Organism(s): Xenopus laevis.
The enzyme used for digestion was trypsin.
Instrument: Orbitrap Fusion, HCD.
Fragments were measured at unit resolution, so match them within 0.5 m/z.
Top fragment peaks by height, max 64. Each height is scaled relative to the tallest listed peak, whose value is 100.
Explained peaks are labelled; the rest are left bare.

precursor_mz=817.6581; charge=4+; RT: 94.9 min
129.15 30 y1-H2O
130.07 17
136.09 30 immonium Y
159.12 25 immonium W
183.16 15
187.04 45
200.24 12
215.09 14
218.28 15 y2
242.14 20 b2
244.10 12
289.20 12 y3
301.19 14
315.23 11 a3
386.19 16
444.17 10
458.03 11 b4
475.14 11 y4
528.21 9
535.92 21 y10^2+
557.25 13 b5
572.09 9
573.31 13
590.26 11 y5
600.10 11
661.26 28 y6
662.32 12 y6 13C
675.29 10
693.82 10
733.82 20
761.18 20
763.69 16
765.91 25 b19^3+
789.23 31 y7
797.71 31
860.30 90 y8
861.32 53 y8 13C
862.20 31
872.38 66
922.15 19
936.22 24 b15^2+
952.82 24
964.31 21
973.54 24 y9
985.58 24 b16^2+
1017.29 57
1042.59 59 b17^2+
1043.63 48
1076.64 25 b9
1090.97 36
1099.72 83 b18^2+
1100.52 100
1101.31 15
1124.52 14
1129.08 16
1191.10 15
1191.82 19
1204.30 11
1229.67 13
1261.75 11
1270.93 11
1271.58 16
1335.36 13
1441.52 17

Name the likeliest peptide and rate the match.
(ac)-AQTDVDKYLYVDRNFVNNPLAQADWAAK (confidence 0.99)

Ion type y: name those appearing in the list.
y2, y3, y4, y5, y6, y7, y8, y9 and y10.

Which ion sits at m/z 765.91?
Identity of m/z 765.91: b19^3+ - the first 19 residues (AQTDVDKYLYVDRNFVNNP), charge 3+.

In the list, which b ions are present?
b2, b4, b5, b9, b15, b16, b17, b18 and b19.

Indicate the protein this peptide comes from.
Myosin-9 (myh9.L, O93522), residues 2 to 29 (other genes whose proteins hold it: 2).